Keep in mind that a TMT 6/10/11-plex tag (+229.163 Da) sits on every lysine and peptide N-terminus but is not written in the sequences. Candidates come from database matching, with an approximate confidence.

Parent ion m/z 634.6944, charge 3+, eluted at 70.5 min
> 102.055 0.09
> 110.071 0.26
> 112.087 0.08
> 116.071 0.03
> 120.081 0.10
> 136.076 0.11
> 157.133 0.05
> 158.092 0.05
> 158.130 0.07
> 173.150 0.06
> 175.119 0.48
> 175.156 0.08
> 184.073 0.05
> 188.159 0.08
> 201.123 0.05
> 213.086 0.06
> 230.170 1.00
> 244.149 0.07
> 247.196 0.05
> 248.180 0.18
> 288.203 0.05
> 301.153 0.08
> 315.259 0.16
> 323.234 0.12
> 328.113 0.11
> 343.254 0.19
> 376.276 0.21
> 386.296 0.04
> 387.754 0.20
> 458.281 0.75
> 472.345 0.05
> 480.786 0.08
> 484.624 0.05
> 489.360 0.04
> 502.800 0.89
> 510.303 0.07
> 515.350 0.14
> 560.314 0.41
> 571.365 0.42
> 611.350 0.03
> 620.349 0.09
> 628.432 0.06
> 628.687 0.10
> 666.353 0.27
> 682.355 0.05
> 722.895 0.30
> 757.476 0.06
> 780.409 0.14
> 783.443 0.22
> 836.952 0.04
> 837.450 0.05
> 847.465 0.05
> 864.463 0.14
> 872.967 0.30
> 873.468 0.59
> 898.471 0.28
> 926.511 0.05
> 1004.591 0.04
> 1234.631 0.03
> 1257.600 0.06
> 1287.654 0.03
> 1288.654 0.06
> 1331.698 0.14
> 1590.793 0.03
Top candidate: IDLPDDTEEIKR [99%]
Modified residues: only the fixed ones
Calculated mass: 1901.0512 Da
Error: +5.4 ppm
Intensity explained: 67%
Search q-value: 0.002
Protein match: Protein phosphatase PPM5, putative (PF3D7_0810300, C0H4T6)
Neutral mass: 1901.061 Da
Residues whose order the peaks leave open: P4-D5, T7-E8, I10-K11
Annotated peaks: imm. E = 102.055; imm. R-NH3 = 112.087; y1-NH3 = 158.092; y1 = 175.119; int(PD) = 213.086; intact tag = 230.170; a1 = 315.259; y3^2+ = 323.234; int(PDD) = 328.113; b1 = 343.254; y4^2+ = 387.754; b2 = 458.281; y6^2+ = 502.800; y2-NH3 = 515.350; y7^2+ = 560.314; b3 = 571.365; y3-NH3 = 628.432; prec-H2O^3+ = 628.687; y9^2+ = 666.353; y10^2+ = 722.895; y4-NH3 = 757.476; y11^2+ = 780.409; b5 = 783.443; b6 = 898.471; y6 = 1004.591; b9 = 1257.600; y9 = 1331.698

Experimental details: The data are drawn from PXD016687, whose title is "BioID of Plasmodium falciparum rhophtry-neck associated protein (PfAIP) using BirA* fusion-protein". The analysed material came from Plasmodium falciparum. Sample conditions: material: schizont-infected erythrocytes; genotype: PfAIP-2xFKBP-GFP with mCherry-FRB-BirA* ligase; extract: streptavidin enrichment of biotinylated proteins; method: TMT labelling, nanoLC-MS/MS Q Exactive Plus, positive DDA; mixed samples: rapalog-treated and untreated. Protein cleavage by trypsin.